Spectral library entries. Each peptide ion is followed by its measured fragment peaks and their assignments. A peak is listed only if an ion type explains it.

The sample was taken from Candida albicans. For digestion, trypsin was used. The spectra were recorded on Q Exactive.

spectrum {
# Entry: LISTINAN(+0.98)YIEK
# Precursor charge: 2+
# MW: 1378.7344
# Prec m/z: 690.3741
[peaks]
129.103=232 y(1)-18
130.087=81 y(1)-17
136.076=155 immonium Y
147.113=150 y(1)
199.180=999 a(2)
227.175=381 b(2)
258.145=102 y(2)-18
276.156=107 y(2)
389.239=103 y(3)
397.244=115 b(4)-18
552.300=406 y(4)
667.324=236 y(5)
738.363=185 y(6)
852.410=506 y(7)
965.485=81 y(8)
1066.535=125 y(9)
1153.582=333 y(10)
}
Est. probability: 99%